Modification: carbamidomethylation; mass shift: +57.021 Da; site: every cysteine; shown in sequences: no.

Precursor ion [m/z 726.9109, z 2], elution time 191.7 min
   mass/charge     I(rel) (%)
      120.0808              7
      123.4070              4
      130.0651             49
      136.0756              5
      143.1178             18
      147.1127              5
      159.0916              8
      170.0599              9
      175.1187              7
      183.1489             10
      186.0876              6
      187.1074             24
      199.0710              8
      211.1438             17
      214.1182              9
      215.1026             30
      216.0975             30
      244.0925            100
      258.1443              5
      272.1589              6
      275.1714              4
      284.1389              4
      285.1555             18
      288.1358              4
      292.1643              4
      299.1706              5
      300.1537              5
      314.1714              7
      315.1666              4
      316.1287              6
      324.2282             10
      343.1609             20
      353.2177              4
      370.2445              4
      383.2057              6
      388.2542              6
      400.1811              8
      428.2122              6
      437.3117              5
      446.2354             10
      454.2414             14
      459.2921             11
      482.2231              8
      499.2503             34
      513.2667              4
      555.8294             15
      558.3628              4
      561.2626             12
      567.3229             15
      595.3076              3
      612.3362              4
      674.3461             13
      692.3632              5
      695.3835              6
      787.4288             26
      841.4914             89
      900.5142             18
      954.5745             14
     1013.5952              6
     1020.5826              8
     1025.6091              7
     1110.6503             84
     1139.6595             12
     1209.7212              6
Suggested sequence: DVVNAIPWVAIQK [firm]
PTMs: none | Monoisotopic mass: 1451.8136 Da | Bond coverage: 10 of 12 | Precursor neutral mass: 1451.807 Da | Order not fixed by the main ion series: D1-V2, P7-W8
Peak labels: 841.4914: y7, 499.2503: b5, 215.1026: b2, 187.1074: a2, 285.1555: internal VNA, 954.5745: y8, 454.2414: internal PWVA, 1139.6595: y10, 459.2921: y4, 482.2231: b5-NH3, 159.0916: immonium W, 314.1714: b3, 1025.6091: y9, 428.2122: b4, 383.2057: internal PWV, 388.2542: y3, 695.3835: internal PWVAIQ, 147.1127: y1, 299.1706: internal NAI, 692.3632: b7-NH3, 258.1443: y2-NH3, 275.1714: y2, 370.2445: y3-H2O, 558.3628: y5, 612.3362: b6, 595.3076: b6-NH3

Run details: The sample: organism: Synechococcus; treatment: cyanophage infection. The sample was digested using trypsin. Run on Q Exactive, fragmented with HCD.